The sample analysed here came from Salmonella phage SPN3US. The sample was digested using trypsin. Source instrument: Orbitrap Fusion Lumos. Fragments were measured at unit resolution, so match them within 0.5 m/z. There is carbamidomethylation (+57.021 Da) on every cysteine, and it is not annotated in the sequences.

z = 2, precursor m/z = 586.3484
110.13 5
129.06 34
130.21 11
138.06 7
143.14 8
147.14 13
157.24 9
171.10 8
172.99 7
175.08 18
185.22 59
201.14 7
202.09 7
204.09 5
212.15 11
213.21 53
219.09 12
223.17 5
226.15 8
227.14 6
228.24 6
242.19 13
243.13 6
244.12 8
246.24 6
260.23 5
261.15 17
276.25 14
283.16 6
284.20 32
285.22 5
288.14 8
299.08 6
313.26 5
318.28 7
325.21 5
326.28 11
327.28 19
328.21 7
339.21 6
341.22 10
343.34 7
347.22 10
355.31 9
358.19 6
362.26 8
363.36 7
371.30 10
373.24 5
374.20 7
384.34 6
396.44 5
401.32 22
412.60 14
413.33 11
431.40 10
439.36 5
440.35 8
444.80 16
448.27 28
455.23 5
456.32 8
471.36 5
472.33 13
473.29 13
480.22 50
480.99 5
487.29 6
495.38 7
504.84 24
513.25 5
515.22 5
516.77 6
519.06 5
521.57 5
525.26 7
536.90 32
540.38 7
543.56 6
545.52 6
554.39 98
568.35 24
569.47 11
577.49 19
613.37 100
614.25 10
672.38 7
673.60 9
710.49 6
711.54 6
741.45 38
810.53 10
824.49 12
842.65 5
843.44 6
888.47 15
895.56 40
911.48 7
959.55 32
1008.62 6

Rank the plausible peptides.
{"VLAM(ox)KPDIIR": 0.99}

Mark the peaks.
175.08 y1+ | 185.22 a2+ | 213.21 b2+ | 284.20 b3+ | 288.14 y2+ | 371.30 y6++ | 384.34 y3-NH3+ | 401.32 y3+ | 444.80 y7++ | 480.22 y8++ | 536.90 y9++ | 577.49 prec-H2O++ | 613.37 y5+ | 614.25 y5+ isotope | 741.45 y6+ | 888.47 y7+ | 959.55 y8+

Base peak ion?
At m/z 613.37: y5+, corresponding to the last 5 residues (PDIIR), charge 1+.

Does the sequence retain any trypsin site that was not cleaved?
The peptide contains none.

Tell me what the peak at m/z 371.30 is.
That's y6++ at m/z 371.30, in other words the last 6 residues (KPDIIR), charge 2+.